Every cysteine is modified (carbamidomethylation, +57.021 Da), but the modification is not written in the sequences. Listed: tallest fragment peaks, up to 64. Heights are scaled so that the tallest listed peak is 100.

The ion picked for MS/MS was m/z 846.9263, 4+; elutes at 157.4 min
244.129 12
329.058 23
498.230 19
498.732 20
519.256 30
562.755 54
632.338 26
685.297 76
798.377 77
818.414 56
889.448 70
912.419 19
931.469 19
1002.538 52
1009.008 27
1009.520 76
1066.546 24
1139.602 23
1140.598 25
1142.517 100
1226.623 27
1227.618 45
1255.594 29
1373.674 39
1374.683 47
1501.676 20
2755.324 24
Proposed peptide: HAEFEALNTEILGVSVDSVFSHLAWIQTDR (90%)
Theoretical neutral mass: 3383.6786 Da
Backbone bonds with an ion: 14 of 29
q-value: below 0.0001
Precursor neutral mass: 3383.676 Da
Order taken from the database: H1-A6, T9-E10, G13-V19, Q27-R30
Fragment annotation: y4 = 519.256, y5 = 632.338, y6 = 818.414, y7 = 889.448, y8 = 1002.538, y9 = 1139.602, y10 = 1226.623, y11 = 1373.674, y18++ = 1009.008, b6 = 685.297, b7 = 798.377, b8 = 912.419, b10 = 1142.517, b11 = 1255.594, b9-H2O++ = 498.230, b9-NH3++ = 498.732, b10-H2O++ = 562.755, int. GVS = 244.129, y9 isotope = 1140.598, y11 isotope = 1374.683

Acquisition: Source organism: Glycine max. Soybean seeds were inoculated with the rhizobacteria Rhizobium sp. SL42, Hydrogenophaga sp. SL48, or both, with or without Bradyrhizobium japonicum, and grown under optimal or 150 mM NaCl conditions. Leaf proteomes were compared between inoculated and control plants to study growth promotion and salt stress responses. The sample: material: leaf; setting: growth chamber, vermiculite; time: 28 days after planting. Proteins were cut into peptides with trypsin. Tandem mass spectra were obtained on Q Exactive HF.